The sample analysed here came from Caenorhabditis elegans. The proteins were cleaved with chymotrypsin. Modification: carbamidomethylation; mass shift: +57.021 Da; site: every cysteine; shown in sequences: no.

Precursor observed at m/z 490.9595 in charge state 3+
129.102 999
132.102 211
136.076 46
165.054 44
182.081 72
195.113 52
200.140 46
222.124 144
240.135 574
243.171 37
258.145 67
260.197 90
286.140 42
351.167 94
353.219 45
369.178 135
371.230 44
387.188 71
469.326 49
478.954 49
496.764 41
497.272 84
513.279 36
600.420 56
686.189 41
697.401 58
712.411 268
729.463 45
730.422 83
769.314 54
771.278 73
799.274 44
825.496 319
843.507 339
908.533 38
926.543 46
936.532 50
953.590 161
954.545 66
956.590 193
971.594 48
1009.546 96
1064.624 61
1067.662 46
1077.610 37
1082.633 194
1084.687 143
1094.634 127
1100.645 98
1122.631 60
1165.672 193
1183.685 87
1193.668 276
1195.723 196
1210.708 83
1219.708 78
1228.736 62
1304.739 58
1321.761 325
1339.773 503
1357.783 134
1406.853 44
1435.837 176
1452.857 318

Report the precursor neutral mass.
Using (m/z − 1.00728) × 3, the mass is 1469.857 Da.

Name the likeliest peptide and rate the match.
EKEKLNERLAKL (99%)

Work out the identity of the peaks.
b(2)-H2O+	240.135
b(11)+	1339.773
y(7)+	843.507
b(11)-H2O+	1321.761
y(7)-H2O+	825.496
b(10)-H2O+	1193.668
y(1)+	132.102
y(10)-H2O+	1195.723
y(8)+	956.590
y(9)+	1084.687
b(3)-H2O+	369.178
b(8)-H2O+	1009.546
y(2)+	260.197
b(4)-H2O+	497.272
b(3)+	387.188
b(2)+	258.145
b(9)-H2O+	1122.631
y(5)+	600.420
int. RLAK	469.326
int. AK	200.140
y(9)-NH3+	1067.662
y(6)+	729.463
int. EKL-H2O	353.219
int. EKL	371.230
y(2)-NH3+	243.171
int. LNER	513.279

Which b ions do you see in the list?
b2, b3 and b11.

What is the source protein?
Chaperonin homolog Hsp-60, mitochondrial (hsp-60, P50140), residues 377 to 388; it is shared, with other genes numbering 1.

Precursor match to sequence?
The calculated m/z equals 490.9595; accordingly, the error equals +0.1 ppm.